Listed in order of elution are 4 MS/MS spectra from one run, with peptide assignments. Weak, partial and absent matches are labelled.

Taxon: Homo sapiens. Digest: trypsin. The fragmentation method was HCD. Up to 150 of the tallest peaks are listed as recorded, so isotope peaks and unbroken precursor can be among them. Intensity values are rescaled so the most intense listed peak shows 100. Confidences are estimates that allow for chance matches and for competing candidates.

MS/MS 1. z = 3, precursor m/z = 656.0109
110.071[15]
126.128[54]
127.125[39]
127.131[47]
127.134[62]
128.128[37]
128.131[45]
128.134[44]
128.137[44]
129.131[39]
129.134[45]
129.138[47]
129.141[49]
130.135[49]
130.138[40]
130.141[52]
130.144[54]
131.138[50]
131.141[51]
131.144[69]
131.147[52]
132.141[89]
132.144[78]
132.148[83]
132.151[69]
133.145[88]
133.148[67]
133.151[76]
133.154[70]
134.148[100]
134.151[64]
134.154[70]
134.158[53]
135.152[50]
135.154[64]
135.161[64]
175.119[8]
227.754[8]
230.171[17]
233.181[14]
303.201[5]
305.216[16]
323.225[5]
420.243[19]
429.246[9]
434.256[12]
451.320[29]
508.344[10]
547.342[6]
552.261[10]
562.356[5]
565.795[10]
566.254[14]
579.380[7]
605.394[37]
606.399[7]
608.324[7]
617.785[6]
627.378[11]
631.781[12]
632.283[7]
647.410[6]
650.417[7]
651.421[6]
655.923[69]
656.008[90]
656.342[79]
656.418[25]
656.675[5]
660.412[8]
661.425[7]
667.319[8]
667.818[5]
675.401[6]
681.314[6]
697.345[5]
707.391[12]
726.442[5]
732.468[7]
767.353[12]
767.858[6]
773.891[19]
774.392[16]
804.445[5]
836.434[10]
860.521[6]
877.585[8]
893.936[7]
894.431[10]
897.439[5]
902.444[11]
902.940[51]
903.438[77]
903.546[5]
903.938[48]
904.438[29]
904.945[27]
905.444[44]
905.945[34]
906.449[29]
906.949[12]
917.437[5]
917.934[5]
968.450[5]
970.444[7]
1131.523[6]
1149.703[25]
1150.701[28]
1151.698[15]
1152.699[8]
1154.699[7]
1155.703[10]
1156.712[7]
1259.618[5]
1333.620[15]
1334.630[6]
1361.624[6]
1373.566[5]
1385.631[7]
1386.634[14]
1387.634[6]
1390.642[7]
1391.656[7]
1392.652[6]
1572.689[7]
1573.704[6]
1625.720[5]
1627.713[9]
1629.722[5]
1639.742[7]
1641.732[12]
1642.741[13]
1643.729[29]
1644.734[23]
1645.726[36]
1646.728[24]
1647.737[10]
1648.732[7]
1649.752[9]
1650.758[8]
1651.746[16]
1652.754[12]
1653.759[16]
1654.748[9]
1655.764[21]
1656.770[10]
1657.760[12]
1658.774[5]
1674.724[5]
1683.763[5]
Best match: (+304.21)-DTSVEGSEMVPGK(+304.21) + a sodium ion in place of a proton (+21.982 Da) (site open) 90%
Precursor neutral mass: 1965.011 Da
Matched peaks:
126.13,tag reporter
127.13,tag reporter
127.13,tag reporter
127.13,tag reporter
128.13,tag reporter
128.13,tag reporter
128.13,tag reporter
128.14,tag reporter
129.13,tag reporter
129.13,tag reporter
129.14,tag reporter
129.14,tag reporter
130.14,tag reporter
130.14,tag reporter
130.14,tag reporter
130.14,tag reporter
131.14,tag reporter
131.14,tag reporter
131.14,tag reporter
131.15,tag reporter
132.14,tag reporter
132.14,tag reporter
132.15,tag reporter
132.15,tag reporter
133.15,tag reporter
133.15,tag reporter
133.15,tag reporter
133.15,tag reporter
134.15,tag reporter
134.15,tag reporter
134.15,tag reporter
134.16,tag reporter
135.15,tag reporter
135.15,tag reporter
135.16,tag reporter
303.20,y3++
305.22,cleaved tag
420.24,b1
451.32,y1
508.34,y2
565.80,y8++
605.39,y3
606.40,y3 isotope
608.32,b3
656.01,prec+++
656.34,prec+++ isotope
656.68,prec+++ 2nd isotope
707.39,b4
773.89,y12++
774.39,y12++ isotope
836.43,b5
1131.52,b8
1259.62,y9
1333.62,a10
1334.63,a10 isotope
1361.62,b10

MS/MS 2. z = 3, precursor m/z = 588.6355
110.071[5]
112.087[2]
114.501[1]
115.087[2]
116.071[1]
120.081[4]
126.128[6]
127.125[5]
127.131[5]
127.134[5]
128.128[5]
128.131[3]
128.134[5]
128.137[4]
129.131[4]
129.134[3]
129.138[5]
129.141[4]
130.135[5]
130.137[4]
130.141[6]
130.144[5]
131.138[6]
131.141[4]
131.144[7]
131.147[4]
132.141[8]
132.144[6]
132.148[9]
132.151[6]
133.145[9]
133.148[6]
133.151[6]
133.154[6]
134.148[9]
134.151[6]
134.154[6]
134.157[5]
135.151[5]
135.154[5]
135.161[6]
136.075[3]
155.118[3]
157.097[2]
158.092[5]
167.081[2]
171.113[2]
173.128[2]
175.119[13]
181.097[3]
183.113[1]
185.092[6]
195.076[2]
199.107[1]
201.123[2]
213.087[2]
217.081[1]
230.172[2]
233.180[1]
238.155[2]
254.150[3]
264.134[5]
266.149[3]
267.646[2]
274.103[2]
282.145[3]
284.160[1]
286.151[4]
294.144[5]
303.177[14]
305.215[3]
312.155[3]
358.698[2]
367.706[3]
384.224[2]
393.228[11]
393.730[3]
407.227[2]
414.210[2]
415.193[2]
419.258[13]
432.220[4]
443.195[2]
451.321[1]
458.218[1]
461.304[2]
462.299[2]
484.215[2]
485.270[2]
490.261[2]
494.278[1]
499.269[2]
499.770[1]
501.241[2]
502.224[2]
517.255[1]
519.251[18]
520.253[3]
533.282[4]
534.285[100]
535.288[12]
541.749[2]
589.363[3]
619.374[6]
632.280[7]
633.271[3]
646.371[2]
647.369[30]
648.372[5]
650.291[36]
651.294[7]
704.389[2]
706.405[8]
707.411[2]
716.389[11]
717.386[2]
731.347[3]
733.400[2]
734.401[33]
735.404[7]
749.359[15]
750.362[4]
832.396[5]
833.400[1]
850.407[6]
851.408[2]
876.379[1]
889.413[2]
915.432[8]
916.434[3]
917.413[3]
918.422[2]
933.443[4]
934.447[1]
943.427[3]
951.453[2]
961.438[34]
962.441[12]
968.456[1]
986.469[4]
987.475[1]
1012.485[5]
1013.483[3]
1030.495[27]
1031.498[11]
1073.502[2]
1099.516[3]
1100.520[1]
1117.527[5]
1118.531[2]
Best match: (+304.21)-NDLSPT(-18.01)TVMSEGAR 70%; (+304.21)-NDLSPTT(-18.01)VMSEGAR 15%
Same sequence; the site is what is uncertain.
Precursor neutral mass: 1762.885 Da
Matched peaks (first sequence):
112.09,immonium R-NH3
126.13,tag reporter
127.13,tag reporter
127.13,tag reporter
127.13,tag reporter
128.13,tag reporter
128.13,tag reporter
128.13,tag reporter
128.14,tag reporter
129.13,tag reporter
129.13,tag reporter
129.14,tag reporter
129.14,tag reporter
130.14,tag reporter
130.14,tag reporter
130.14,tag reporter
130.14,tag reporter
131.14,tag reporter
131.14,tag reporter
131.14,tag reporter
131.15,tag reporter
132.14,tag reporter
132.14,tag reporter
132.15,tag reporter
132.15,tag reporter
133.15,tag reporter
133.15,tag reporter
133.15,tag reporter
133.15,tag reporter
134.15,tag reporter
134.15,tag reporter
134.15,tag reporter
134.16,tag reporter
135.15,tag reporter
135.15,tag reporter
135.16,tag reporter
157.10,int. SP-CO
158.09,y1-NH3
167.08,int. SP-H2O
173.13,int. LS-CO
175.12,y1
181.10,int. PT(-18.01)
183.11,int. LS-H2O
185.09,int. SP
201.12,int. LS
217.08,int. SE
264.13,int. PT(-18.01)T-H2O
266.15,int. T(-18.01)TV-H2O
274.10,int. SEG
282.15,int. PT(-18.01)T
284.16,int. T(-18.01)TV
286.15,y3-NH3
303.18,y3
305.22,cleaved tag
414.21,y4-H2O
415.19,y4-NH3
419.26,b1
432.22,y4
458.22,y9-H2O++
501.24,y5-H2O
502.22,y5-NH3
517.26,b2-NH3
519.25,y5
520.25,y5 isotope
534.29,b2
535.29,b2 isotope
619.37,a3
632.28,y6-H2O
633.27,y6-NH3
647.37,b3
648.37,b3 isotope
650.29,y6
651.29,y6 isotope
706.41,a4
707.41,a4 isotope
716.39,b4-H2O
717.39,b4-H2O isotope
731.35,y7-H2O
734.40,b4
735.40,b4 isotope
749.36,y7
750.36,y7 isotope
832.40,y8-H2O
833.40,y8-H2O isotope
850.41,y8
851.41,y8 isotope
915.43,y9-H2O
916.43,y9-H2O isotope
933.44,y9
934.45,y9 isotope
1012.49,y10-H2O
1013.48,y10-H2O isotope
1030.50,y10
1031.50,y10 isotope
1099.52,y11-H2O
1100.52,y11-H2O isotope
1117.53,y11
1118.53,y11 isotope

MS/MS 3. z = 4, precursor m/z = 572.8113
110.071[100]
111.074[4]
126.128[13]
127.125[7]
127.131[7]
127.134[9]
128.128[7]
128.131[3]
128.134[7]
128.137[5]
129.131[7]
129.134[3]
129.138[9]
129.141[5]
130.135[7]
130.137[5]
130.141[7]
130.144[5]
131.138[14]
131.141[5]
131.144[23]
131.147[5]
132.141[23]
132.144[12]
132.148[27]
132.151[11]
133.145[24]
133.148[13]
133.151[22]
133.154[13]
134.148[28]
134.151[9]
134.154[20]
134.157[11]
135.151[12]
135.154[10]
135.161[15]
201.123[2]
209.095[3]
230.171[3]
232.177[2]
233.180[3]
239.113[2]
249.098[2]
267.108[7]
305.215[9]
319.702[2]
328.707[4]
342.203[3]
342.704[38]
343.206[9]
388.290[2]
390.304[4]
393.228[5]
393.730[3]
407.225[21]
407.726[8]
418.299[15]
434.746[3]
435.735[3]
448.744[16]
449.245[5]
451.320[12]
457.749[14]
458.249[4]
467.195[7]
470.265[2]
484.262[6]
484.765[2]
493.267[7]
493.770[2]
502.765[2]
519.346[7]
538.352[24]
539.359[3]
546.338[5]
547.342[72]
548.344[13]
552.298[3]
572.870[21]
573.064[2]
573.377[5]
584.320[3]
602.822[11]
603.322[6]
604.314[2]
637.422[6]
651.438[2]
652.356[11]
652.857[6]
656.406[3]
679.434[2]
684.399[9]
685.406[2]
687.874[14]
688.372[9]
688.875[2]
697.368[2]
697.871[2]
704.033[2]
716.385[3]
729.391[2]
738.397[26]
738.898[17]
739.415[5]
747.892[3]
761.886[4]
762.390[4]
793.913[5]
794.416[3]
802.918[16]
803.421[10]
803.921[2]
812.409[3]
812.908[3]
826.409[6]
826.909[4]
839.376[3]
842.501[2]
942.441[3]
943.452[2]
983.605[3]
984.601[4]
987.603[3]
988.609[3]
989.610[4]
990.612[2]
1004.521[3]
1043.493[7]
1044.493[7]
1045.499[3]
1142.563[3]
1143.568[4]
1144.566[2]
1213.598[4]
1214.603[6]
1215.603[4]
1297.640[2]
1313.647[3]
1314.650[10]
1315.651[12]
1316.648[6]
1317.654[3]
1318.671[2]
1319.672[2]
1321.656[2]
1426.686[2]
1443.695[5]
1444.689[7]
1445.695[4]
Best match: (+304.21)-LEHETAVTVSEEVSK(+304.21) + a sodium ion in place of a proton (+21.982 Da) (site open) 90%
Precursor neutral mass: 2287.216 Da
Matched peaks:
110.07,immonium H
111.07,immonium H isotope
126.13,tag reporter
127.13,tag reporter
127.13,tag reporter
127.13,tag reporter
128.13,tag reporter
128.13,tag reporter
128.13,tag reporter
128.14,tag reporter
129.13,tag reporter
129.13,tag reporter
129.14,tag reporter
129.14,tag reporter
130.14,tag reporter
130.14,tag reporter
130.14,tag reporter
130.14,tag reporter
131.14,tag reporter
131.14,tag reporter
131.14,tag reporter
131.15,tag reporter
132.14,tag reporter
132.14,tag reporter
132.15,tag reporter
132.15,tag reporter
133.15,tag reporter
133.15,tag reporter
133.15,tag reporter
133.15,tag reporter
134.15,tag reporter
134.15,tag reporter
134.15,tag reporter
134.16,tag reporter
135.15,tag reporter
135.15,tag reporter
135.16,tag reporter
201.12,int. VT
239.11,int. EH-CO
249.10,int. EH-H2O
267.11,int. EH
305.22,cleaved tag
342.70,b3++
343.21,b3++ isotope
390.30,a1
407.23,b4++
407.73,b4++ isotope
418.30,b1
448.74,b5-H2O++
449.25,b5-H2O++ isotope
451.32,y1
457.75,b5++
458.25,b5++ isotope
484.26,b6-H2O++
484.77,b6-H2O++ isotope
493.27,b6++
493.77,b6++ isotope
502.77,y6++
519.35,a2
538.35,y2
539.36,y2 isotope
547.34,b2
548.34,b2 isotope
552.30,y7++
584.32,b8-H2O++
602.82,y8++
603.32,y8++ isotope
637.42,y3
652.36,y9++
652.86,y9++ isotope
656.41,a3
684.40,b3
685.41,b3 isotope
687.87,y10++
688.37,y10++ isotope
688.88,y10++ 2nd isotope
729.39,y11-H2O++
738.40,y11++
738.90,y11++ isotope
761.89,b11++
762.39,b11++ isotope
793.91,y12-H2O++
794.42,y12-H2O++ isotope
802.92,y12++
803.42,y12++ isotope
803.92,y12++ 2nd isotope
826.41,b12++
826.91,b12++ isotope
1004.52,y6

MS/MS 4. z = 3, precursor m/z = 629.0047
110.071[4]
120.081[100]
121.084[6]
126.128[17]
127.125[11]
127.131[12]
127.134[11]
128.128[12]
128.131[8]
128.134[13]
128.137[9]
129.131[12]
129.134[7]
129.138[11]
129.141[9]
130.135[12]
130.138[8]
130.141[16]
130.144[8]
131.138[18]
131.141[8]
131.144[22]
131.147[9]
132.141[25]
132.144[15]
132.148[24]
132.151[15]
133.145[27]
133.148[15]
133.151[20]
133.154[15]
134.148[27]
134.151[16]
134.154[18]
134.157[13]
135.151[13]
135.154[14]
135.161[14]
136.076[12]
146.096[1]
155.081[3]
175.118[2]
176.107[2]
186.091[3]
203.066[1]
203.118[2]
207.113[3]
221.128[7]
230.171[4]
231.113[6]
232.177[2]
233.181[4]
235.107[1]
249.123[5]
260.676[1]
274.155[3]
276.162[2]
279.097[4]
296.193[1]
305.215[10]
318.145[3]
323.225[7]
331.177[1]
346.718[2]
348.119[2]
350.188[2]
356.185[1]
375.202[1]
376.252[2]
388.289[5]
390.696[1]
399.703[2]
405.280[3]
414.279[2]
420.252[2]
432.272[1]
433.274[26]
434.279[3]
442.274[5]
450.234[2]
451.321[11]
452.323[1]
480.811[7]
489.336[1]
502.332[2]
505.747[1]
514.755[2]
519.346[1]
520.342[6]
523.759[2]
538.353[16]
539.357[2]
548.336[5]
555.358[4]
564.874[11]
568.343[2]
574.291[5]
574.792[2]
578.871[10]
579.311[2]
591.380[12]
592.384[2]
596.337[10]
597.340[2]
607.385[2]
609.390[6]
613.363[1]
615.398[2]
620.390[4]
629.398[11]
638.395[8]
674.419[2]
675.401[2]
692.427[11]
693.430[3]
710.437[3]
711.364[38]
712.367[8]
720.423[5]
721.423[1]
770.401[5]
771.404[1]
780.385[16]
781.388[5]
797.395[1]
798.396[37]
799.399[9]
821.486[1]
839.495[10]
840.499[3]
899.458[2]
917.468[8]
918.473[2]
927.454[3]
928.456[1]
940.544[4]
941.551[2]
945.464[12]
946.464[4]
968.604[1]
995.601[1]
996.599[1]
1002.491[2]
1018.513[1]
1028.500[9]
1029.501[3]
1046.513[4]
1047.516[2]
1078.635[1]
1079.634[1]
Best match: not identified
Precursor neutral mass: 1883.992 Da